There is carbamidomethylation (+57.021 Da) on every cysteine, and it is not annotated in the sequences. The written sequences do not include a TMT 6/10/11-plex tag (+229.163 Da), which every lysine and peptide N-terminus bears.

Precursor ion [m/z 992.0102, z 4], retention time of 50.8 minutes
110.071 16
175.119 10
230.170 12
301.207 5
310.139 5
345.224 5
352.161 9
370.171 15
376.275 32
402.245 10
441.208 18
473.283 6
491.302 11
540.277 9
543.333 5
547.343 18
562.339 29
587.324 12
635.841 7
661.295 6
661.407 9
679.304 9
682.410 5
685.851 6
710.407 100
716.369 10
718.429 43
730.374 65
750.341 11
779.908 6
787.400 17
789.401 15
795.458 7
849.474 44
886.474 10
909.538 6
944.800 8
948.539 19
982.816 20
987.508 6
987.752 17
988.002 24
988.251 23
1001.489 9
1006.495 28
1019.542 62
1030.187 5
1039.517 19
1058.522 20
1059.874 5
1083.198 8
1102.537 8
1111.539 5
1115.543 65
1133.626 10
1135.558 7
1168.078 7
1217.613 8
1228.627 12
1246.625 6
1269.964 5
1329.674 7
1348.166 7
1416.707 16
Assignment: ALEMDGWTDDEDKGTVLVGFGHNAVMGVADK
How sure: 99%
Monoisotopic mass: 3963.9955 Da | Precursor error: +4.1 ppm | Explained intensity: 51% | Measured neutral mass: 3964.012 Da
Fragment annotation:
- 110.071: H immonium
- 230.170: intact tag
- 301.207: b1
- 376.275: y1
- 491.302: y2
- 543.333: b3
- 562.339: y3
- 635.841: y10^2
- 661.407: y4
- 718.429: y5
- 789.401: b5
- 849.474: y6
- 944.800: b22^3
- 948.539: y7
- 982.816: b23^3
- 987.508: precursor-18^4
- 987.752: precursor-17^4
- 988.002: precursor-17^4 M+1
- 988.251: precursor-17^4 M+2
- 1006.495: b24^3
- 1039.517: b25^3
- 1083.198: b26^3
- 1102.537: b16-18^2
- 1111.539: b16^2
- 1115.543: b8-18
- 1133.626: y9
- 1168.078: b17^2
- 1217.613: b18^2
- 1348.166: b21^2
- 1416.707: b22^2

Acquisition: Source species: Oceanidesulfovibrio marinus. Sample details: run type: fraction series; strain: CS1; material: cells. enzyme=trypsin. Acquisition: HCD on Q Exactive Plus.